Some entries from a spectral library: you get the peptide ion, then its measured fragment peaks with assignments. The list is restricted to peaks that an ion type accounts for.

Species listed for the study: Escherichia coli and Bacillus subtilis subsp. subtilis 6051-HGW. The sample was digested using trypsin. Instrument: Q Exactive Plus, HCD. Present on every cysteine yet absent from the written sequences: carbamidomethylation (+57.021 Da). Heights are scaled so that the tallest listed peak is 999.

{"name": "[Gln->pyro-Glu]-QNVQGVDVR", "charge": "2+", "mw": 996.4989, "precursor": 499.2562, "ms2": [[72.082,819,"Imm-V"],[84.045,180,"a1"],[101.071,155,"Imm-Q"],[158.092,17,"y1-NH3"],[175.119,198,"y1"],[186.087,29,"internal-QG"],[209.056,46,"b2-NH3"],[226.082,127,"b2"],[228.134,136,"internal-VQ"],[257.161,15,"y2-NH3"],[272.125,14,"internal-GVD"],[274.187,999,"y2"],[285.155,37,"internal-VQG"],[297.155,397,"a3"],[325.150,329,"b3"],[328.179,131,"y6-H2O 2+"],[328.676,18,"y6-NH3 2+"],[342.179,88,"internal-NVQ"],[389.214,355,"y3"],[453.208,65,"b4"],[488.282,75,"y4"],[493.204,32,"b5-NH3"],[510.231,128,"b5"],[545.305,878,"y5"],[655.353,35,"y6-H2O"],[656.336,225,"y6-NH3"],[673.362,195,"y6"]]}
Conf.: 0.99

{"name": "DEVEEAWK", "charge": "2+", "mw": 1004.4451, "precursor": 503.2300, "ms2": [[72.081,747,"Imm-V"],[84.045,425,"Imm-E-H2O"],[84.081,841,"Imm-K-NH3"],[102.055,210,"Imm-E"],[129.103,611,"y1-H2O"],[147.113,455,"y1"],[217.082,999,"a2"],[245.077,966,"b2"],[333.193,380,"y2"],[404.230,191,"y3"],[533.270,162,"y4"],[662.316,561,"y5"],[761.380,577,"y6"]]}
Conf.: 0.99